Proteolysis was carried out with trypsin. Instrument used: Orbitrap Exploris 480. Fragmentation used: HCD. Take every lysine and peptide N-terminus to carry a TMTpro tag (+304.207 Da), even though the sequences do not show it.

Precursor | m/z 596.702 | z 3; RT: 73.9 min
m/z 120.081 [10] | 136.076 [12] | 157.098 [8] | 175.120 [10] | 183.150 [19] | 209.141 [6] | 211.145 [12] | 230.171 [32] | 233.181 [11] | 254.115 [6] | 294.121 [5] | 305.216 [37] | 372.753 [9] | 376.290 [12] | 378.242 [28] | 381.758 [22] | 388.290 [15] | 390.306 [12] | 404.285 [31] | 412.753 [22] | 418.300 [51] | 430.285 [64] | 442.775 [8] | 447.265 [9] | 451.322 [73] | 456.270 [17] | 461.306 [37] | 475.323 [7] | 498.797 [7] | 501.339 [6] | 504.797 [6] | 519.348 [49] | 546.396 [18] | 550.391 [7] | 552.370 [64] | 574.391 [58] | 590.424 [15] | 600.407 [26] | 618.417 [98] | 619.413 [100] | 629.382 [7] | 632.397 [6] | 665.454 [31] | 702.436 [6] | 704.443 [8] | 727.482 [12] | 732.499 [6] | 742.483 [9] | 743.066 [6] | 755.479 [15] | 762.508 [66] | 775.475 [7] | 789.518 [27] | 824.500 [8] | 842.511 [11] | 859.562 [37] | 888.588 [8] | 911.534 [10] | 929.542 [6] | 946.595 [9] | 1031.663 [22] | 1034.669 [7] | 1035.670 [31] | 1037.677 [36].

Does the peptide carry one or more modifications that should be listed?
None.

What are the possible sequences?
ITVHSSPPLTK, probability 99%

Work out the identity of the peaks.
183.150 is internal-PL-CO, 211.145 is internal-PL, 305.216 is intact tag, 372.753 is y4-H2O^2, 378.242 is b4^2, 381.758 is y4^2, 390.306 is a1, 412.753 is b5-H2O^2, 418.300 is b1, 430.285 is y5^2, 451.322 is y1, 456.270 is b6-H2O^2, 501.339 is b2-H2O, 504.797 is b7-H2O^2, 519.348 is b2, 552.370 is y2, 590.424 is a3, 600.407 is b3-H2O, 618.417 is b3, 665.454 is y3, 727.482 is a4, 755.479 is b4, 762.508 is y4, 824.500 is b5-H2O, 842.511 is b5, 859.562 is y5, 911.534 is b6-H2O, 929.542 is b6, 946.595 is y6

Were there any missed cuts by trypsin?
Missed sites: 0.